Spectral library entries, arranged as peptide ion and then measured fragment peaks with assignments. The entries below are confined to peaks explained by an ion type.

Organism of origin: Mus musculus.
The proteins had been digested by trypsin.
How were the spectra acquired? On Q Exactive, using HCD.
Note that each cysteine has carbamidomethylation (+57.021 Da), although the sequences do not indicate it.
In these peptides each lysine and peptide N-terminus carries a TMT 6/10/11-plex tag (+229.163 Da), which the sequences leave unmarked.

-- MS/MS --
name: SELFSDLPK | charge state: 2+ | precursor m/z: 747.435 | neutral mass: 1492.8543
(120.081, 10%) (F immonium)
(230.170, 92%) (tag ion)
(289.207, 12%) (a1)
(317.202, 26%) (b1)
(359.250, 2%) (y1-NH3)
(376.276, 53%) (y1)
(418.250, 19%) (a2)
(428.235, 4%) (b2-H2O)
(446.245, 61%) (b2)
(455.318, 3%) (y2-H2O)
(473.329, 100%) (y2)
(531.335, 10%) (a3)
(559.329, 37%) (b3)
(568.402, 6%) (y3-H2O)
(586.413, 43%) (y3)
(678.402, 8%) (a4)
(701.441, 3%) (y4)
(706.398, 19%) (b4)
(788.473, 8%) (y5)
(793.429, 6%) (b5)
(890.445, 7%) (b6-H2O)
(908.457, 79%) (b6)
(935.540, 7%) (y6)
(993.546, 3%) (a7)
(1021.541, 15%) (b7)
(1048.624, 2%) (y7)
Confidence: 0.99

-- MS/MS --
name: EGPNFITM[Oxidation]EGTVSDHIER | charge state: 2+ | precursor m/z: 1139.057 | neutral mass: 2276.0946
(110.072, 29%) (H immonium)
(120.081, 3%) (F immonium)
(158.093, 4%) (y1-NH3)
(175.119, 39%) (y1)
(212.103, 4%) (PN internal)
(215.140, 2%) (IT internal)
(223.156, 16%) (HI-CO internal)
(225.098, 2%) (DH-CO internal)
(230.170, 56%) (tag ion)
(251.151, 12%) (HI internal)
(253.092, 3%) (DH internal)
(269.125, 7%) (GPN internal)
(304.163, 2%) (y2)
(331.219, 29%) (a1)
(359.174, 2%) (PNF internal)
(359.214, 42%) (b1)
(416.193, 2%) (GPNF internal)
(416.235, 13%) (b2)
(537.280, 4%) (y4-NH3)
(554.305, 100%) (y4)
(599.335, 4%) (a4)
(627.331, 18%) (b4)
(746.404, 29%) (a5)
(774.400, 20%) (b5)
(859.488, 3%) (a6)
(887.487, 14%) (b6)
(988.529, 4%) (b7)
(1013.501, 4%) (y9)
(1014.503, 4%) (y9 M+1)
(1107.053, 8%) (p-CH4SO²⁺)
(1107.558, 20%) (p-CH4SO²⁺ M+1)
(1326.628, 3%) (y12-CH4SO)
(1327.632, 4%) (y12-CH4SO M+1)
Confidence: 0.99

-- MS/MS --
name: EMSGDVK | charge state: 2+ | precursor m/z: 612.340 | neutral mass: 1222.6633
(230.170, 100%) (tag ion)
(331.218, 29%) (a1)
(359.213, 45%) (b1)
(376.276, 36%) (y1)
(462.259, 7%) (a2)
(475.345, 74%) (y2)
(490.254, 15%) (b2)
(549.291, 5%) (a3)
(577.286, 10%) (b3)
(590.372, 2%) (y3)
(603.334, 2%) (p-H2O²⁺)
(603.832, 4%) (p-NH3²⁺)
(634.312, 3%) (b4)
(647.392, 10%) (y4)
(734.425, 12%) (y5)
(749.334, 66%) (b5)
(848.402, 8%) (b6)
(865.466, 10%) (y6)
Confidence: 0.99

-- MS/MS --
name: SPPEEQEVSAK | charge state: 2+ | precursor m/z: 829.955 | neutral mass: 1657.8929
(195.113, 3%) (PP internal)
(199.108, 6%) (PE-CO internal)
(227.103, 8%) (PE internal)
(230.170, 100%) (tag ion)
(240.098, 3%) (EQ-H2O internal)
(258.109, 2%) (EQ internal)
(289.208, 30%) (a1)
(317.202, 45%) (b1)
(324.155, 6%) (PPE internal)
(356.145, 6%) (PEE internal)
(376.276, 36%) (y1)
(447.313, 17%) (y2)
(453.198, 9%) (PPEE internal)
(484.206, 3%) (PEEQ internal)
(534.346, 39%) (y3)
(581.255, 6%) (PPEEQ internal)
(613.247, 2%) (PEEQE internal)
(623.326, 5%) (y9²⁺)
(633.414, 26%) (y4)
(640.349, 8%) (b4)
(662.850, 2%) (y10-H2O²⁺)
(663.339, 2%) (y10-NH3²⁺)
(671.857, 47%) (y10²⁺)
(710.300, 8%) (PPEEQE internal)
(762.460, 9%) (y5)
(769.392, 6%) (b5)
(890.513, 11%) (y6)
(897.458, 2%) (b6)
(1019.555, 5%) (y7)
(1020.558, 6%) (y7 M+1)
(1026.499, 8%) (b7)
(1148.603, 2%) (y8)
(1245.650, 6%) (y9)
(1325.689, 2%) (y10-NH3)
(1342.709, 18%) (y10)
Confidence: 0.99